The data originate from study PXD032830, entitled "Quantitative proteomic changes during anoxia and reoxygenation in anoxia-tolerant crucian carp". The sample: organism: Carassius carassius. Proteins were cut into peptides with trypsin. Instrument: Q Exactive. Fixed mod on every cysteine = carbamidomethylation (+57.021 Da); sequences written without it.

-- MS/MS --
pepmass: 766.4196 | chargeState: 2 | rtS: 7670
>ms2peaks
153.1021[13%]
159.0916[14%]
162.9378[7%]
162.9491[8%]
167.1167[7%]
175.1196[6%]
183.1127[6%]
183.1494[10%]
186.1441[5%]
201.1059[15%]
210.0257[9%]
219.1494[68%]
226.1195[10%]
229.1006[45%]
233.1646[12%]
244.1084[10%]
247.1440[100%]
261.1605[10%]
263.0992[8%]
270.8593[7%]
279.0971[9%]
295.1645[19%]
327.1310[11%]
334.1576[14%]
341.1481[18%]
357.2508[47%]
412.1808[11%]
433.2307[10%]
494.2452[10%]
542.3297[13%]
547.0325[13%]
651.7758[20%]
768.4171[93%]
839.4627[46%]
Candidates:
1. VFIFWAPENAPLK (85%)
2. something unlisted (15%)
Formula: C77H110N16O17; Monoisotopic mass: 1530.8235 Da; Precursor error: +0.8 ppm; Share of listed intensity explained: 50%; Bond coverage: 4 of 12; Measured neutral mass: 1530.825 Da; Termini: one end was not made by the enzyme; Residues the ladder does not order: V1-F2, I3-W5, A6-E8, N9-A10, P11-K13
Matched peaks: 357.25 is y3, 542.33 is y5, 839.46 is y8, 247.14 is b2, 219.15 is a2, 233.16 is int. FI-CO, 261.16 is int. FI, 334.16 is int. FW, 341.15 is int. PEN, 412.18 is int. APEN, 159.09 is immonium W